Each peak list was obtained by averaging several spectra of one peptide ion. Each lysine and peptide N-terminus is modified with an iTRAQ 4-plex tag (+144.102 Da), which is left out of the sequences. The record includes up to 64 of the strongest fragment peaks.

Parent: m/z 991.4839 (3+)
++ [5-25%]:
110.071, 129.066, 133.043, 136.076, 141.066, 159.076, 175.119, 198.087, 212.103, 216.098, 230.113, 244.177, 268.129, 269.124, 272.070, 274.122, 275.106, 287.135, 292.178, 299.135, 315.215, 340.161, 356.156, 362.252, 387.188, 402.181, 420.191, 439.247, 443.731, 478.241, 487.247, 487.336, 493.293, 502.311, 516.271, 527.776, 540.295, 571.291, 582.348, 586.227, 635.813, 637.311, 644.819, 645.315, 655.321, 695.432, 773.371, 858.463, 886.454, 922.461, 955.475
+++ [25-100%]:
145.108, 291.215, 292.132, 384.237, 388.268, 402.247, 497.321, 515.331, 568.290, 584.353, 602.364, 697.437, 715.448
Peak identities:
291.215 → y(1)
145.108 → intact tag
478.241 → b(7)-H2O^2
858.463 → a(6)
645.315 → b(4)
387.188 → b(5)^2
362.252 → y(2)
773.371 → b(5)
487.247 → b(7)^2
443.731 → b(6)^2
571.291 → b(9)-H2O^2
922.461 → y(7)
635.813 → b(10)-H2O^2
110.071 → imm(H)
886.454 → b(6)
527.776 → b(8)-H2O^2
493.293 → y(3)
136.076 → imm(Y)
516.271 → b(3)
955.475 → b(7)-H2O
420.191 → internal NSAF
644.819 → b(10)^2
Ranked matches: {"AYHEQLSVSEITNSAFEPANM(+15.99)MAK": "fairly confident"}
Mods: oxidation on M21
Formula: C123[13C]6H202N32[15N]2O42S2
Theoretical neutral mass: 2971.4299 Da
Matched intensity: 28%
Backbone bonds with an ion: 10 of 23
Order not fixed by the main ion series: A1-H3, V8-E10, I11-E17, P18-M21

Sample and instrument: The sample derives from Plasmodium falciparum. The experiment used HCD for fragmentation.